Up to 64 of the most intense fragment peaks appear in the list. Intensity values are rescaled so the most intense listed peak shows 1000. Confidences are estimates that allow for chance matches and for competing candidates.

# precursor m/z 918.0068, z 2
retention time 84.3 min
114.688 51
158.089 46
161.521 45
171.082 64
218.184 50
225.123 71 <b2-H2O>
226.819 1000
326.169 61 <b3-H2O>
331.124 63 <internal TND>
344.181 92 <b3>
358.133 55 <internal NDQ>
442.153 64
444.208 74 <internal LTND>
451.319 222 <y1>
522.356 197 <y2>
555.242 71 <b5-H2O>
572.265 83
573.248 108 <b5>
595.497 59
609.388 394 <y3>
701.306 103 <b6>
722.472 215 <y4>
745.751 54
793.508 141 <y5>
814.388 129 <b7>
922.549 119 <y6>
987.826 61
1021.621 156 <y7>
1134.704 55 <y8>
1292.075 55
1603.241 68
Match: [Acetyl]-SLTNDQIVEALSAK[TMTpro] (0.99)
Mods: acetylation on the N-terminus and a TMTpro tag on K14 | Theoretical neutral mass: 1834.0008 Da | Precursor error: -1.0 ppm | Matched intensity: 58% | Bonds covered: 10 of 13 | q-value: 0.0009 | Source protein: Large ribosomal subunit protein bL12 (rplL, Q6MJ06) | Taxon: Bdellovibrio bacteriovorus | Residues whose order the peaks leave open: S1-T3, N4-D5

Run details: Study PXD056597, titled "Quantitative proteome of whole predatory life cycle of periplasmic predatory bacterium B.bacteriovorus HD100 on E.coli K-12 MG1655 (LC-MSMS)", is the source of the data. Sample organism: Bdellovibrio bacteriovorus HD100. Sample conditions: strain: HD100 and K-12 MG1655; material: cell pellet; genotype: wild type; medium: Ca/HEPES buffer. Protein cleavage by trypsin. Instrument used: Orbitrap Fusion Lumos.